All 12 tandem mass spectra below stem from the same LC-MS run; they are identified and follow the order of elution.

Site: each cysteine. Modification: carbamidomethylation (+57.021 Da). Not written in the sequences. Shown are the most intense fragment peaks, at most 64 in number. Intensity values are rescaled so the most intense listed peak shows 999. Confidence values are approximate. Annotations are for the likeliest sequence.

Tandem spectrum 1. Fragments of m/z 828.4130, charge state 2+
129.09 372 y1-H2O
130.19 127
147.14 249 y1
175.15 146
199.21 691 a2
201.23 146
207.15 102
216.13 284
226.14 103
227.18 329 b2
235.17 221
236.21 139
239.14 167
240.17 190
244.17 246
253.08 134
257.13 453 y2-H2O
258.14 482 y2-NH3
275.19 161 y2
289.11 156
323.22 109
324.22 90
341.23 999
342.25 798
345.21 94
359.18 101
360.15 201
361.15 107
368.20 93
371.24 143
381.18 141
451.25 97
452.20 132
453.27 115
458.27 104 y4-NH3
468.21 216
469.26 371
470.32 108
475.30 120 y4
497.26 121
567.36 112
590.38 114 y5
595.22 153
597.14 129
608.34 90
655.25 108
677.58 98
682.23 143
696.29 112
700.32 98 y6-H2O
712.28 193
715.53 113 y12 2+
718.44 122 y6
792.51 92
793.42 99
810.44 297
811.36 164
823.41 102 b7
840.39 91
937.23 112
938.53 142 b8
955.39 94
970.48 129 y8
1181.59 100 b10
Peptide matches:
- LLSQEDHDKDTVQK: 0.99
Modifications: none
Backbone bonds with an ion: 8 of 13
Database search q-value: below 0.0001
Protein: Ankyrin repeat domain-containing protein 27 (ANKRD27, Q96NW4)
Location: 416-429

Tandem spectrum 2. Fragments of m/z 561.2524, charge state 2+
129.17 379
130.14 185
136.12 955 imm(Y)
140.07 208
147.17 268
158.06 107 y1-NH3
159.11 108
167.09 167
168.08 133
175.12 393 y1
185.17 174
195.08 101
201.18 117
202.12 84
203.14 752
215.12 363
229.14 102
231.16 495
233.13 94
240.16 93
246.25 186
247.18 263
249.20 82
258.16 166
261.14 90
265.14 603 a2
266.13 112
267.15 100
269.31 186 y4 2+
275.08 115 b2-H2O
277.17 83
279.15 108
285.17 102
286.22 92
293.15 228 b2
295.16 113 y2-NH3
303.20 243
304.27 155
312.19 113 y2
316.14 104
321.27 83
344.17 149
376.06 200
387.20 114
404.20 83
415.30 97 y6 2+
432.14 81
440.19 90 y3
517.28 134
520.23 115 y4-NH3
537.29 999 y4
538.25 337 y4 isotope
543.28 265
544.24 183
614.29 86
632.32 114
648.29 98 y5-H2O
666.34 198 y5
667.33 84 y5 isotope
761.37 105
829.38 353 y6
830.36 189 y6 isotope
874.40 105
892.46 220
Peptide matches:
- EYYEPQHR: 0.99
Modifications: none
Backbone bonds with an ion: 6 of 7
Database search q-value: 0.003
Protein: Tumor necrosis factor receptor superfamily member 3 (LTBR, P36941)
Location: 49-56

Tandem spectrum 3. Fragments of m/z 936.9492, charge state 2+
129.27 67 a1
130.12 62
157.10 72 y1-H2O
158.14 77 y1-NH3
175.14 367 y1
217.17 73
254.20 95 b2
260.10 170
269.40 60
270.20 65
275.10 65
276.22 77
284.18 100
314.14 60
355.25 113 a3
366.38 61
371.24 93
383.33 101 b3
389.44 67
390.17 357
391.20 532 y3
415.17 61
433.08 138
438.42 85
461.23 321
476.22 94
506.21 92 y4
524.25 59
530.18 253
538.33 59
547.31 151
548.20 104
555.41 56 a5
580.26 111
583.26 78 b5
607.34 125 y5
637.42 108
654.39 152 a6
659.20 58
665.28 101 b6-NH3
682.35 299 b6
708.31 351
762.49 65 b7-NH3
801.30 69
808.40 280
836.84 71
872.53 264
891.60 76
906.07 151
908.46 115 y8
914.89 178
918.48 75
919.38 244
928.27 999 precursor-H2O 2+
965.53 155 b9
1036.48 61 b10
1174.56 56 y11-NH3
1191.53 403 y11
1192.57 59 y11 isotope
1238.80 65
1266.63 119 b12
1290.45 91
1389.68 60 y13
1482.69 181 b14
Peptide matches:
- RPETVVPGEATETDSER: 0.99
Modifications: none
Backbone bonds with an ion: 11 of 16
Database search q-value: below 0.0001
Protein: Biogenesis of lysosome-related organelles complex 1 subunit 3 (BLOC1S3, Q6QNY0)
Location: 13-29

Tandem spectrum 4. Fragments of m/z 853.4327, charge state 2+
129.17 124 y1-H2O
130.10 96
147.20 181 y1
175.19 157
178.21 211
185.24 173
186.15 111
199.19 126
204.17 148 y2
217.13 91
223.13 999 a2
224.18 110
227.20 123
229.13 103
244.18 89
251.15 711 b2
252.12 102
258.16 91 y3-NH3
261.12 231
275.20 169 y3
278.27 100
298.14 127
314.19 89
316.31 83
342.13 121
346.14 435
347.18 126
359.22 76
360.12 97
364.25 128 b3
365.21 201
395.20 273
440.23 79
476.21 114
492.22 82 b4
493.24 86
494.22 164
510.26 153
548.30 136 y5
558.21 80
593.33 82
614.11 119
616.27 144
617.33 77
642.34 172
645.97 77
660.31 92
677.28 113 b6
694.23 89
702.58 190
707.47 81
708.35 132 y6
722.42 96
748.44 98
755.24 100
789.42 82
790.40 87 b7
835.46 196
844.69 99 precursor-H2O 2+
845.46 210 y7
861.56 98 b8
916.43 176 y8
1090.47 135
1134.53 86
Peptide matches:
- HIIQNALAHCCLAGK: 0.99
Modifications: only the fixed ones
Backbone bonds with an ion: 11 of 14
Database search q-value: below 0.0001
Protein: Calmodulin-regulated spectrin-associated protein 2 (CAMSAP2, Q08AD1)
Location: 1363-1377

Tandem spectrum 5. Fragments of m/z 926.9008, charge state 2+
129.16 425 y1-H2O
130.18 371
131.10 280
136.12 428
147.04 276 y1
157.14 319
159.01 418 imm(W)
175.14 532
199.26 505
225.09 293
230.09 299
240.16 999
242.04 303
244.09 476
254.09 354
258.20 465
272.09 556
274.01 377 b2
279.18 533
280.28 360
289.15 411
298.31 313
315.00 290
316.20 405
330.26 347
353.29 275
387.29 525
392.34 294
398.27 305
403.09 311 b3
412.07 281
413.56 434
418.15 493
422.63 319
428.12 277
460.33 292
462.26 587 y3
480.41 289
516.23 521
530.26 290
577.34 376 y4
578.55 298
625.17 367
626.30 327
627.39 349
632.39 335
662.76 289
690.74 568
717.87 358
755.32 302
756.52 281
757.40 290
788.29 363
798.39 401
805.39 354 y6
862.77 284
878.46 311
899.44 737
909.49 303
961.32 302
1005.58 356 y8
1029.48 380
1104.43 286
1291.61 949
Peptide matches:
- ICEQSTESLNNDWEK: 0.90
Modifications: only the fixed ones
Backbone bonds with an ion: 7 of 14
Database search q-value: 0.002
Protein: Centrosomal protein of 112 kDa (CEP112, Q8N8E3)
Location: 343-357

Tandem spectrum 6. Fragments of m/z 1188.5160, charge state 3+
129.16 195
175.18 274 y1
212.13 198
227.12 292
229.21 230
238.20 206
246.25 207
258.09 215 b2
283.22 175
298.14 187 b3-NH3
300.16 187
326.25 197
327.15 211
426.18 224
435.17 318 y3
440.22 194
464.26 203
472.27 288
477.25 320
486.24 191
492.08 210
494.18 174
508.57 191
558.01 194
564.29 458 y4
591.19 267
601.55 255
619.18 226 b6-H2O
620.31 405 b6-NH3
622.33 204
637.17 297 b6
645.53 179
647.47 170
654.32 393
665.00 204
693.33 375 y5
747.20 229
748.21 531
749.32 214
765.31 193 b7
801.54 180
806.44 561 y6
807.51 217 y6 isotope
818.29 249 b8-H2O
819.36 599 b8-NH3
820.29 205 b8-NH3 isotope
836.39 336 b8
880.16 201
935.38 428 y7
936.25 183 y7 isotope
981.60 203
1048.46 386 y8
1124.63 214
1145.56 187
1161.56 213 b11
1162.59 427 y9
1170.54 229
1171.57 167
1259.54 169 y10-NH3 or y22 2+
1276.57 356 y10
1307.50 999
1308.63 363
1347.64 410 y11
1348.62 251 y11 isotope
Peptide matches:
- QEGGHQQAPNNNAEVNNDGQNANNLELEEMER: 0.99
Modifications: none
Backbone bonds with an ion: 15 of 31
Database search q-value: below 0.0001
Protein: Homocysteine-responsive endoplasmic reticulum-resident ubiquitin-like domain member 2 protein (HERPUD2, Q9BSE4)
Location: 324-355

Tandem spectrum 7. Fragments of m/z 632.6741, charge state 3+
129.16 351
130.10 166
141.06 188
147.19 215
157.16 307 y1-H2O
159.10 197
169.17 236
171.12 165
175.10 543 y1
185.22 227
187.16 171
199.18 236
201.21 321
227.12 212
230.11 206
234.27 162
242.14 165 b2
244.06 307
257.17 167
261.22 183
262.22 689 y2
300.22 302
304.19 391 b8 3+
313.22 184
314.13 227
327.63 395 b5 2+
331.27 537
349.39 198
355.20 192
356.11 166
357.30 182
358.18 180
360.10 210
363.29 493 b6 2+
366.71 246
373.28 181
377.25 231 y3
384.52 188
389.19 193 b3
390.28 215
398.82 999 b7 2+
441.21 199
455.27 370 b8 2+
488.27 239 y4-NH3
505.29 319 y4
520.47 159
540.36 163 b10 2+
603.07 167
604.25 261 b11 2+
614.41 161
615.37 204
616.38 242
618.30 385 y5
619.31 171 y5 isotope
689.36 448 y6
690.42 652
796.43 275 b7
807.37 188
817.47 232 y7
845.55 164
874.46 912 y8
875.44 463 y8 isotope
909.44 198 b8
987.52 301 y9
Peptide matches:
- KLM(+15.99)HQAALLGQALQDSR: 0.98
Modifications: oxidation on M3
Backbone bonds with an ion: 14 of 16
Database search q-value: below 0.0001
Protein: Thioredoxin reductase 1, cytoplasmic (TXNRD1, Q16881)
Location: 218-234

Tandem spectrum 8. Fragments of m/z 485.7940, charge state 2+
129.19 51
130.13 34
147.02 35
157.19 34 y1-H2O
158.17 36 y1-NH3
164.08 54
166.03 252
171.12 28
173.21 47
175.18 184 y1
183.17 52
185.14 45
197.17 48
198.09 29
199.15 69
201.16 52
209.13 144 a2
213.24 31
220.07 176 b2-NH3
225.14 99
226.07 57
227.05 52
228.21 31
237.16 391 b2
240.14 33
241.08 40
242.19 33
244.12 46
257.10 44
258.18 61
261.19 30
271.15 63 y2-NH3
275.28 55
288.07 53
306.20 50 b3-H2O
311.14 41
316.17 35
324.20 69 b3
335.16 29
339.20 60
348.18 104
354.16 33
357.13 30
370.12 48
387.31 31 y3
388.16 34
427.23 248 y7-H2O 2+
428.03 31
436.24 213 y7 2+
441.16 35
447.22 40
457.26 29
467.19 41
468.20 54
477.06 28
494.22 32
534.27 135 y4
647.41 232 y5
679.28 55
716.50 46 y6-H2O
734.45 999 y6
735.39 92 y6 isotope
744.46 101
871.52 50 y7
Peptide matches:
- VHSIFVLR: 0.99
Modifications: none
Backbone bonds with an ion: 6 of 7
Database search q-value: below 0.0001
Protein: Dol-P-Man:Man(5)GlcNAc(2)-PP-Dol alpha-1,3-mannosyltransferase (ALG3, Q92685)
Location: 164-171

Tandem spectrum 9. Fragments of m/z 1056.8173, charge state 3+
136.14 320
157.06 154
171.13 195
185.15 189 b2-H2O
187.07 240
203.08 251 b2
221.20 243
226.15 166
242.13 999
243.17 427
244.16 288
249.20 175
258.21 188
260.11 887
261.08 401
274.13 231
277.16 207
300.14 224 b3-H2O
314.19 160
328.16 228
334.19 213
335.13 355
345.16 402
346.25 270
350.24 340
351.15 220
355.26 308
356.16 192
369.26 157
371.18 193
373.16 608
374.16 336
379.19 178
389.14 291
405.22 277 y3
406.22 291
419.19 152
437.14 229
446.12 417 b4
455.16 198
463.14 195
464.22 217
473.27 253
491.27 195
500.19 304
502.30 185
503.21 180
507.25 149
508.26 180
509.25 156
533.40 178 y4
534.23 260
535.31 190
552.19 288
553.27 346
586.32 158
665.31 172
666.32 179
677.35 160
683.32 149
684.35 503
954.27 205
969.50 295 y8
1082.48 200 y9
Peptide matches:
- DSDQVAQSDGEESPAAEEQLLGEHIKEEK: 0.90
Modifications: none
Backbone bonds with an ion: 6 of 28
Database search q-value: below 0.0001
Protein: Protein transport protein Sec31A (SEC31A, O94979)
Location: 520-548

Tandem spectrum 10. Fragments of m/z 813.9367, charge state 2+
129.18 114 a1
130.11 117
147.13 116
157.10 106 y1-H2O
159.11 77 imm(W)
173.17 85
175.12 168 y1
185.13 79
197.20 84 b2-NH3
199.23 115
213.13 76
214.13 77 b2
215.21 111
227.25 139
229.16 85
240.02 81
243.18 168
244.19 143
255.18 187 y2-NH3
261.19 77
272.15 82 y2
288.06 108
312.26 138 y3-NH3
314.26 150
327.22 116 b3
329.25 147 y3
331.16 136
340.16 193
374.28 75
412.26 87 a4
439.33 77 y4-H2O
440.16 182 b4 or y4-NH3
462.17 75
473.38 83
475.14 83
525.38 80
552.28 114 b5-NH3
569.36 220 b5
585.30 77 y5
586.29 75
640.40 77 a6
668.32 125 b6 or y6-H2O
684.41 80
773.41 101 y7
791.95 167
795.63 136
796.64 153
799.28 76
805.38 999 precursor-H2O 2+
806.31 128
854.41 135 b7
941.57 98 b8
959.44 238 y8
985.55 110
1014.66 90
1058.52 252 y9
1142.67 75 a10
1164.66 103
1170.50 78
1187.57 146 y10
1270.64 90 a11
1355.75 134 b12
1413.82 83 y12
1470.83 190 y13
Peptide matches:
- RGILEVWSTQQGPR: 0.99
Modifications: none
Backbone bonds with an ion: 12 of 13
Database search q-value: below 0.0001
Protein: Rab3 GTPase-activating protein non-catalytic subunit (RAB3GAP2, Q9H2M9)
Location: 472-485

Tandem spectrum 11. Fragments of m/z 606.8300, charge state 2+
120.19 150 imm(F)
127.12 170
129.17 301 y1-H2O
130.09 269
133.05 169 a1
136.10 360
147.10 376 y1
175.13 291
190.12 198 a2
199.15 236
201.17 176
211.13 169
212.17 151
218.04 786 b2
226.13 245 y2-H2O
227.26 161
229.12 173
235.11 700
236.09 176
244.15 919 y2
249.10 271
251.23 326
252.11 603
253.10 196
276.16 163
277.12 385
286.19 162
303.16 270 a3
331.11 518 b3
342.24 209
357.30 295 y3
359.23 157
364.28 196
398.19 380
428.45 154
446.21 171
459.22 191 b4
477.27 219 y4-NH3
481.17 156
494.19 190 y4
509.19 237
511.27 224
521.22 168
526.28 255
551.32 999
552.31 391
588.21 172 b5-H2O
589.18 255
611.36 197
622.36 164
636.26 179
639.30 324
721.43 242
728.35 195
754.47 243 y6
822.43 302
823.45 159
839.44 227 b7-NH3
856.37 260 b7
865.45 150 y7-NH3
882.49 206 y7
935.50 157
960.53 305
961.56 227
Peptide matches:
- CGIQFLHLPK: 0.99
Modifications: only the fixed ones
Backbone bonds with an ion: 7 of 9
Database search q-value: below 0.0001
Protein: Glutathione S-transferase C-terminal domain-containing protein (GSTCD, Q8NEC7)
Location: 335-344

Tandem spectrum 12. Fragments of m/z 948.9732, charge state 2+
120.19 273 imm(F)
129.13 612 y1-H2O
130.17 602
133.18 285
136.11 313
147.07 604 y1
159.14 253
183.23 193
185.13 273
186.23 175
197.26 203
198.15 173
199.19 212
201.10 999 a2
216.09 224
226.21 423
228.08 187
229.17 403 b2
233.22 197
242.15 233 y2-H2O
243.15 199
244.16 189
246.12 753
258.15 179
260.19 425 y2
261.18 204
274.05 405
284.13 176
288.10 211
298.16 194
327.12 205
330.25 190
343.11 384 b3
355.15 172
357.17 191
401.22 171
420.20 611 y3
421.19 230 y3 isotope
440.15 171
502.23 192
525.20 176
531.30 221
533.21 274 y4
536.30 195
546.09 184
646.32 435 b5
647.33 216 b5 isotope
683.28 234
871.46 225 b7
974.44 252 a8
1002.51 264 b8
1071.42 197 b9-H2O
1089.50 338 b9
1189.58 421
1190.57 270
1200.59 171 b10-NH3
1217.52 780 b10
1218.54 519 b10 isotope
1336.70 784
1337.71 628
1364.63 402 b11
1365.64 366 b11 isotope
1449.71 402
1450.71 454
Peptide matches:
- DINFRPQMSQFLCLK: 0.99
Modifications: only the fixed ones
Backbone bonds with an ion: 11 of 14
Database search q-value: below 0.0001
Protein: Guanine nucleotide exchange factor VAV2 (VAV2, P52735)
Location: 59-73

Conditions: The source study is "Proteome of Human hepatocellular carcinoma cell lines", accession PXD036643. The sample material stems from Homo sapiens. Cells lysed in T-PER with sonication, FASP trypsin digestion, high-pH reversed-phase tip fractionation into six fractions; nanoLC C18 80-min gradient on Orbitrap Fusion Lumos, DDA with HCD and ion-trap MS2. Digestion enzyme: trypsin. The fragmentation method was HCD. Expect fragment mass errors of up to 0.5 m/z.